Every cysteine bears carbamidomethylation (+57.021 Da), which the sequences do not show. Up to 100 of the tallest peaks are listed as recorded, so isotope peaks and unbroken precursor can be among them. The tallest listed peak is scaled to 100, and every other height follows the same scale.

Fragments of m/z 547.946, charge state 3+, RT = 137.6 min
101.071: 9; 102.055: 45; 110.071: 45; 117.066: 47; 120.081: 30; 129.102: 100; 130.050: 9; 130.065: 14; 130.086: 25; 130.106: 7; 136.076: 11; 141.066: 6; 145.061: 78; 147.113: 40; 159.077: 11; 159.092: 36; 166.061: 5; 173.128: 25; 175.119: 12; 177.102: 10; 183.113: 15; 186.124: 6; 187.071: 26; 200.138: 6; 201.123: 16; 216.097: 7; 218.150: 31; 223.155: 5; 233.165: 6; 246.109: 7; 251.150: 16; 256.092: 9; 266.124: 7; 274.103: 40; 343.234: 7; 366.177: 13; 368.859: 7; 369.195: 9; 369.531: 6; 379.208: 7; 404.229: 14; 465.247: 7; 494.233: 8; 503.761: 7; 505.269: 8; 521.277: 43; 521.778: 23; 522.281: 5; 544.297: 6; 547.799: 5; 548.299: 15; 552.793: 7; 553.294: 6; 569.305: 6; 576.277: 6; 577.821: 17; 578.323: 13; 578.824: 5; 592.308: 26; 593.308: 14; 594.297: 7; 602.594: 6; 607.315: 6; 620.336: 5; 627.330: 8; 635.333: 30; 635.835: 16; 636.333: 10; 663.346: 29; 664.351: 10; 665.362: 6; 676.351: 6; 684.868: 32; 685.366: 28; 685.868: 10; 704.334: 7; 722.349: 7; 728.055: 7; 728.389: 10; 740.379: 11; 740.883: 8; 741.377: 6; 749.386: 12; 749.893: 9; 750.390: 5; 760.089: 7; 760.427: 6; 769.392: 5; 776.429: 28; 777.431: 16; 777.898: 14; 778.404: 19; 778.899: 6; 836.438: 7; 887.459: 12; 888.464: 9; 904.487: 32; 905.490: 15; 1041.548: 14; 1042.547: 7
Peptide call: SGEVDLHQLASTWAK
Match confidence: 0.99
Formula: C72H112N20O24
Calculated mass: 1640.8158 Da
Share of listed intensity explained: 79%
Bond coverage: 13 of 14
Species: Homo sapiens
Precursor neutral mass: 1640.816 Da
Annotation: 129.102 y1-H2O; 145.061 b2; 117.066 a2; 102.055 immonium E; 110.071 immonium H; 521.277 y9++; 147.113 y1; 274.103 b3; 159.092 immonium W; 904.487 y8; 684.868 y12++; 218.150 y2; 635.333 y11++; 663.346 y6; 685.366 y12++ iso1; 776.429 y7; 592.308 y5; 187.071 int. GE; 130.086 y1-NH3; 521.778 y9++ iso1; 778.404 y14++ iso1; 577.821 y10++; 251.150 int. LH; 201.123 y2-NH3; 777.431 y7 iso1; 635.835 y11++ iso1; 905.490 y8 iso1; 1041.548 y9; 593.308 y5 iso1; 777.898 y14++; 404.229 y3; 578.323 y10++ iso1; 366.177 int. DLH; 749.386 y13++; 887.459 y8-NH3; 740.379 y13-H2O++; 159.077 int. AS; 636.333 y11++ iso2; 664.351 y6 iso1; 685.868 y12++ iso2; 749.893 y13++ iso1; 101.071 immonium Q; 888.464 y8-NH3 iso1; 256.092 b3-H2O; 494.233 int. DLHQ; 740.883 y13-H2O++ iso1; 465.247 int. VDLH; 266.124 int. HQ; 246.109 a3; 704.334 b13-NH3++; 1042.547 y9 iso1; 379.208 int. LHQ; 141.066 int. AS-H2O; 569.305 y10-NH3++; 676.351 y12-NH3++; 741.377 y13-H2O++ iso2; 200.138 y2-H2O; 778.899 y14++ iso2; 578.824 y10++ iso2; 750.390 y13++ iso2; 769.392 y14-NH3++; 522.281 y9++ iso2; 223.155 int. LH-CO

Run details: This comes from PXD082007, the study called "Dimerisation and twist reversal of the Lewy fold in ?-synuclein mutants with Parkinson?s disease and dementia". This sample is of Homo sapiens origin. Recorded for this sample: material: brain; extract: sarkosyl-insoluble fraction; clinical group: Parkinson's disease; method: label-free LC-MS/MS, Q Exactive Plus. Digestion was done with trypsin. How were the ions fragmented? By HCD.